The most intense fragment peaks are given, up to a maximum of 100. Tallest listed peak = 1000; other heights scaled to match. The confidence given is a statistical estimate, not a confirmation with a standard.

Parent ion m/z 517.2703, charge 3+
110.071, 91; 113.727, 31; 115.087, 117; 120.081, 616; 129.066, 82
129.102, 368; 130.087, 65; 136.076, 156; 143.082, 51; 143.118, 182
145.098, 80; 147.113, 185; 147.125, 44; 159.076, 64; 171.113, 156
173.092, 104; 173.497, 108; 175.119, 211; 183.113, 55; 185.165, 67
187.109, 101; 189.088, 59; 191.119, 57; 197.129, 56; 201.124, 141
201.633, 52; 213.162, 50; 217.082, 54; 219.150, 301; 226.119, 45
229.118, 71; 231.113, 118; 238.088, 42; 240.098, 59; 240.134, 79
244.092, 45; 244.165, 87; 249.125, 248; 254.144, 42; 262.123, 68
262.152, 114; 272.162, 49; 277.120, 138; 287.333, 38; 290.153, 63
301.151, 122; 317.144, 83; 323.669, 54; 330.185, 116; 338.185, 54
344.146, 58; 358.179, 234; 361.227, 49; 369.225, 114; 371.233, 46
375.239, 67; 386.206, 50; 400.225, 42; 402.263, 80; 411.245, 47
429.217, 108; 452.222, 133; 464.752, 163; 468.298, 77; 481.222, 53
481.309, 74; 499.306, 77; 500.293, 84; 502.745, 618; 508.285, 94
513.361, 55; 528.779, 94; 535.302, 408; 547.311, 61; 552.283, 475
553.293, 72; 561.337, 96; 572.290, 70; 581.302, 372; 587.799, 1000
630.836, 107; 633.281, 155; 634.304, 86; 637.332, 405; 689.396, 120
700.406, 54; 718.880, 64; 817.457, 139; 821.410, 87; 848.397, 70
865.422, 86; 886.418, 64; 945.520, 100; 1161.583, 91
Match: AAFVSEQQQK[Carboxymethyl]LSR [more likely than not]
Peak assignments:
ion	m/z
immonium F	120.081
y9^2+	581.302
y1	175.119
y7-NH3^2+	464.752
y6	817.457
y5	689.396
a2	115.087
y2	262.152
y10^2+	630.836
y7	945.520
y4	561.337
y8-H2O^2+	528.779
y9	1161.583
y9-H2O^2+	572.290
y3	375.239
b3	290.153
b2	143.082
y4-H2O^2+	272.162
y6-H2O^2+	400.225

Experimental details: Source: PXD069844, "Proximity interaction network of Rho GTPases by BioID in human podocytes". The analysed material came from Homo sapiens. Conditions of this sample: material: immortalized podocytes, streptavidin pulldown; treatment: BioID bait Rac1; genotype: wild type. Enzyme used for proteolysis: trypsin. Recorded on Orbitrap Fusion.